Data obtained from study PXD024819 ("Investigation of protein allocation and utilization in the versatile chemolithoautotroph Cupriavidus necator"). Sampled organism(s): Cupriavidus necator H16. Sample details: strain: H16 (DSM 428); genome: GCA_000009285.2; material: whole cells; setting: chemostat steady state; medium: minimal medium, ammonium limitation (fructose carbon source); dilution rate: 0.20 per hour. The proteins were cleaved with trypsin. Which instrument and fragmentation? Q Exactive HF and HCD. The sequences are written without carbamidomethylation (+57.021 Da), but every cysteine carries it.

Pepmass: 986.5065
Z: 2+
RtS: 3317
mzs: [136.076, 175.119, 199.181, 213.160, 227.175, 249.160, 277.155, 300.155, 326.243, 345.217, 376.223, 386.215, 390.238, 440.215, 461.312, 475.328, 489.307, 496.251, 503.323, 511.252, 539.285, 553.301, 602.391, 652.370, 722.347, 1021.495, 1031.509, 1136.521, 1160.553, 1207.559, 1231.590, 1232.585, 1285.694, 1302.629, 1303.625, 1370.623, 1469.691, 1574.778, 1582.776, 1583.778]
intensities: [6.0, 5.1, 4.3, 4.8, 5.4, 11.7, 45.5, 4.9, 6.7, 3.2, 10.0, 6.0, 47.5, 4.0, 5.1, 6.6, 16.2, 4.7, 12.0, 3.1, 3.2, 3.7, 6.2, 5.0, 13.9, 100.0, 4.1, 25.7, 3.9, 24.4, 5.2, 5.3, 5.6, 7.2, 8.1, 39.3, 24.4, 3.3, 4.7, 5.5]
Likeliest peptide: LYLIVYADPTTPEAYSR
Posterior probability: 99%
Modifications: none
Molecular formula: C92H138N20O28
Calculated monoisotopic mass: 1970.9989 Da
Error: -0.3 ppm
Matched intensity: 86%
Cleavages seen: 10 of 16
Protein match: Anthranilate synthase component 1 (trpE, Q0K6I3)
Species: Cupriavidus necator
Observed mass: 1970.998 Da
Labelled peaks: Imm-Y 136.08 | y1+ 175.12 | int. LI-CO 199.18 | int. IV 213.16 | int. LI 227.18 | a2+ 249.16 | b2+ 277.16 | int. PTT 300.16 | int. LIV 326.24 | int. IVY 376.22 | b3+ 390.24 | a4+ 475.33 | int. YLIV 489.31 | y4+ 496.25 | b4+ 503.32 | y9++ 511.25 | b5+ 602.39 | y6+ 722.35 | y9+ 1021.50 | y10+ 1136.52 | y11+ 1207.56 | y12+ 1370.62 | y13+ 1469.69 | y14+ 1582.78 | y14+ isotope 1583.78